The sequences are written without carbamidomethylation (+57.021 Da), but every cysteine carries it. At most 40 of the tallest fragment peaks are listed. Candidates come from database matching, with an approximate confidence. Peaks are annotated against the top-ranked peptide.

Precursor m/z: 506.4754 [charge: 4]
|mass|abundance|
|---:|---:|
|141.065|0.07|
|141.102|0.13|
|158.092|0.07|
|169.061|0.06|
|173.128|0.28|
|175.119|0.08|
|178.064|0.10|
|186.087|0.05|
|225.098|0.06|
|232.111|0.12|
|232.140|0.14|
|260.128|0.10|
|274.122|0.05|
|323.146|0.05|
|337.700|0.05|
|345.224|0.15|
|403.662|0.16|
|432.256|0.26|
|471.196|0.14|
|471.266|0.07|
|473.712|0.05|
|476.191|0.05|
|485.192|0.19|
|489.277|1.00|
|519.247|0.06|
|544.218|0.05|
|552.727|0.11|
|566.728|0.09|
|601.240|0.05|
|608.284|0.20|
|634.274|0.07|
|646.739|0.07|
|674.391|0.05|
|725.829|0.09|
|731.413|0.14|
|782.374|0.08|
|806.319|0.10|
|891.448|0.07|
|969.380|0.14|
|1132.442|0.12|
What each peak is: 158.092 [a2]; 169.061 [b2-17]; 175.119 [y1]; 186.087 [b2]; 225.098 [HS internal]; 232.140 [y2]; 274.122 [b5^2]; 323.146 [b3]; 345.224 [y3]; 403.662 [b8^2]; 432.256 [y4]; 471.266 [y5-18]; 476.191 [b9-18^2]; 485.192 [b9^2]; 489.277 [y5]; 519.247 [y8-17^2]; 566.728 [b10^2]; 634.274 [b6]; 646.739 [b11^2]; 731.413 [y6]; 806.319 [b8]; 891.448 [y7]; 969.380 [b9]; 1132.442 [b10]
Interpretation: ANHSHSGDYYCK[GG]GSLGR (prob. 99%)
Elemental formula: C83H123N29O29S | Intensity explained: 67% | Cleavages seen: 13 of 16 | Observed mass: 2021.872 Da | Stretches of unproven order: A1-N2, S4-H5, G7-D8

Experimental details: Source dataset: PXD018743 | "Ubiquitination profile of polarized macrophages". The sample under study is from Mus musculus. Recorded for this sample: material: macrophages; treatment: interleukin-4; extract: K-ε-GG ubiquitin remnant peptide enrichment. Protein cleavage by trypsin. Which instrument and fragmentation? Q Exactive and HCD.